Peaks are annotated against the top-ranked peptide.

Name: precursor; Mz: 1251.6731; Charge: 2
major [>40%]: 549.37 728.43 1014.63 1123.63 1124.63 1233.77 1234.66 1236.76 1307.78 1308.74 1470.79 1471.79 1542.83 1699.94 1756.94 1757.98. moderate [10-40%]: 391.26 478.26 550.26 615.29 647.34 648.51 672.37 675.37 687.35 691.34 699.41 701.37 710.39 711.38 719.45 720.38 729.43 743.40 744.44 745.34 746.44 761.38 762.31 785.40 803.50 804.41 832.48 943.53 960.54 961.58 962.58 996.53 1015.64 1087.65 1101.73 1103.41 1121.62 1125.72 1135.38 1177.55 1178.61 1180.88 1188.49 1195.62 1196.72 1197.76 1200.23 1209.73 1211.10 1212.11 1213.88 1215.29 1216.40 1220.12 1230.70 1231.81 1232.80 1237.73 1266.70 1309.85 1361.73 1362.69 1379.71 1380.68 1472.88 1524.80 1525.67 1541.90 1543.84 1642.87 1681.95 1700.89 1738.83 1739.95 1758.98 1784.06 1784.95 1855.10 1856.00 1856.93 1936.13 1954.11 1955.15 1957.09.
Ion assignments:
391.26	y3 +FPK
478.26	y4 +S
549.37	y5 +A
648.51	y6 +V
719.45	y7 +A
960.54	y9 +QL
1123.63	y10 +Y
1236.76	y11 +I
1307.78	y12 +A
1470.79	y13 +Y
1541.90	y14 +A
1642.87	y15 +T
1699.94	y16 +G
1756.94	y17 +G
1856.00	y18 +V
1957.09	y19 +T
647.34	b6
746.44	b7 +V
803.50	b8 +G
961.58	b10 +GT
1195.62	b12 +AY
1266.70	b13 +A
1379.71	b14 +I
1542.83	b15 +Y
1784.06	b17 +QL
1855.10	b18 +A
1954.11	b19 +V
1681.95	y16-H2O
1739.95	y17-NH3
728.43	b7-H2O
785.40	b8-H2O
1014.63	b11-H2O
1361.73	b14-H2O
1524.80	b15-H2O
1936.13	b19-H2O
832.48	y8 or a9
943.53	b10-H2O or y9-NH3
550.26	y5 iso1
720.38	y7 iso1
729.43	b7-H2O iso1
962.58	b10 iso1
1015.64	b11-H2O iso1
1124.63	y10 iso1
1196.72	b12 iso1
1237.73	y11 iso1
1308.74	y12 iso1
1362.69	b14-H2O iso1
1380.68	b14 iso1
1471.79	y13 iso1
1543.84	b15 iso1
1700.89	y16 iso1
1757.98	y17 iso1
1784.95	b17 iso1
1856.93	y18 iso1
1955.15	b19 iso1
Peptide call: ATM[Oxidation]ILTVGGTAYAIYQLAVASFPK (99%)
Calculated mass: 2501.3240 Da | Precursor mass error: +3.1 ppm | Share of listed intensity explained: 69% | Protein: Cytochrome c oxidase subunit 7A2, mitochondrial (COX7A2, A0A9L0RJM5) | Taxon: Equus caballus | Precursor neutral mass: 2501.332 Da | Residues the ladder does not order: A1-L5, Q16-L17, F22-K24

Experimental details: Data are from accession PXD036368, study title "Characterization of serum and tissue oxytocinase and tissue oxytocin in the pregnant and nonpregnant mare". In terms of species, the sample is from Equus caballus. Peptides were produced with trypsin as the protease. Data acquired on Orbitrap Fusion. Fragments were measured at unit resolution, so match them within 0.5 m/z.